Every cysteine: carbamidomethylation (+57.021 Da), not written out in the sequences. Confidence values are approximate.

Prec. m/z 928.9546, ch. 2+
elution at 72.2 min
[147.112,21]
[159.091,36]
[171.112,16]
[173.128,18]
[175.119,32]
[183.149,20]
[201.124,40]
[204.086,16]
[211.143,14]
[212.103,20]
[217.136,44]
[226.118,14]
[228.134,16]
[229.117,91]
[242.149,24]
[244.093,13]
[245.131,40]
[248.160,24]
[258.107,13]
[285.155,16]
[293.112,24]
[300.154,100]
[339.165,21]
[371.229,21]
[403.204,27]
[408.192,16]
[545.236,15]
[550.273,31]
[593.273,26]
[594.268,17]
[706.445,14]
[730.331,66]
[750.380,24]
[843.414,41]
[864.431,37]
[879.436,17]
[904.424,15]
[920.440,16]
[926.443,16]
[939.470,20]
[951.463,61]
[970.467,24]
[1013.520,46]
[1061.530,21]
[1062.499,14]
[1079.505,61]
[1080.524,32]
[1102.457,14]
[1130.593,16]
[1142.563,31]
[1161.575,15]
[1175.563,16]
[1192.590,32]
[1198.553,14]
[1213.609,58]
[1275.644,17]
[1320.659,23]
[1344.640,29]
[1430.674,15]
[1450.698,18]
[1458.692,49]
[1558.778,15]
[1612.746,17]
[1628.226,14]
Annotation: 175.119 y1; 217.136 a2; 245.131 b2; 403.204 y3; 408.192 b3; 550.273 y4; 750.380 y6; 864.431 y7; 920.440 p-17^2+; 951.463 y8; 1061.530 y9-18; 1062.499 y9-17; 1079.505 y9; 1175.563 y10-17; 1192.590 y10; 1320.659 y11; 1612.746 y13
First choice: MLYEQLQSNSLFNNR
Match probability: 99%
Mods: none
Molecular formula: C80H125N23O26S
Calculated monoisotopic mass: 1855.8887 Da
Mass error: +3.2 ppm
Intensity explained: 29%
Cleavages seen: 11 of 14
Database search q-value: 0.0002
Residues the ladder does not order: M1-L2, S10-L11
Probably mixed in: VEAVNMAEGIIHDTETK (2+), giving 147.112 y1; 229.117 b2; 248.160 y2; 300.154 b3; 593.273 y5; 730.331 y6; 843.414 y7; 1013.520 y9; 1142.563 y10; 1344.640 y12; 1458.692 y13

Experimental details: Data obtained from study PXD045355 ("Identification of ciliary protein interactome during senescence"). Organism(s): Homo sapiens. The study asks how the ciliary protein FBF1 moves from the ciliary base to the nucleus during senescence in stressed renal epithelial cells. BirA-based proximity labelling with FBF1 as bait (compared with BirA alone) was done in unirradiated cells and 10 days after ionizing radiation. APEX2 proximity labelling with CENEXIN1 (ODF2) as bait (compared with APEX2 alone) identified further interactors. Sample conditions: strain: RPTEC/TERT1; material: renal proximal tubular epithelial cells; genotype: APEX2 only; extract: streptavidin enrichment of biotinylated proteins. Digested with trypsin. Instrument of acquisition: Q Exactive.